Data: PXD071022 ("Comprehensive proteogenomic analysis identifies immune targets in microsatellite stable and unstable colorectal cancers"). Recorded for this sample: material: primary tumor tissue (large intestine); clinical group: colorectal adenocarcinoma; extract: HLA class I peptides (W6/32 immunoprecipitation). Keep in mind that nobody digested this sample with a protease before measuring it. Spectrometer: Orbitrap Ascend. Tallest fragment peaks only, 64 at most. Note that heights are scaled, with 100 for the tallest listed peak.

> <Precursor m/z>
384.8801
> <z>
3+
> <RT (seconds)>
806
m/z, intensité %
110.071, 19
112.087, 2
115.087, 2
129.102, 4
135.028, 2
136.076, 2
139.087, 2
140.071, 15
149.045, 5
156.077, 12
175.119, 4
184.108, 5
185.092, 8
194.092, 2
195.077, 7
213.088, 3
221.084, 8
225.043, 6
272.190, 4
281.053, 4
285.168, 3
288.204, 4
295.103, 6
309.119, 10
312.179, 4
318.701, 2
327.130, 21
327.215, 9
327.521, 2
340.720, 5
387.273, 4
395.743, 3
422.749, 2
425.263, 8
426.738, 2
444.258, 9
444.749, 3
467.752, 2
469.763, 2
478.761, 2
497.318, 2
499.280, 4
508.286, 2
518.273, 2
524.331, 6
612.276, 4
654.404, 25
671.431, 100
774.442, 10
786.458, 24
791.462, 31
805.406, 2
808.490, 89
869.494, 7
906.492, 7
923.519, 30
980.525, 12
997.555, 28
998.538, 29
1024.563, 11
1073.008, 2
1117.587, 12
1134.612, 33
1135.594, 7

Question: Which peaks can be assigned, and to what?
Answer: 156.077 = y(1) +H, 312.179 = y(2) +R, 425.263 = y(3) +L, 524.331 = y(4) +V, 340.720 = y(5)++ +R, 808.490 = y(6) +Q, 923.519 = y(7) +D, 1024.563 = y(8) +T, 997.555 = b(8), 499.280 = b(8)++, 791.462 = y(6)-NH3, 906.492 = y(7)-NH3, 213.088 = b(2)-NH3, 327.130 = b(3)-H2O, 612.276 = b(5)-NH3, 980.525 = b(8)-NH3, 285.168 = int. QR, 497.318 = int. QRVL, 110.071 = imm H, 112.087 = imm R-NH3

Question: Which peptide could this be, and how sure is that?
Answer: QTDQRVLRH
Match confidence: near certain

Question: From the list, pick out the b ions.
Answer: b8.

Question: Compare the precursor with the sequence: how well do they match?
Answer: The calculated m/z equals 384.8793; accordingly, the error equals +2.2 ppm.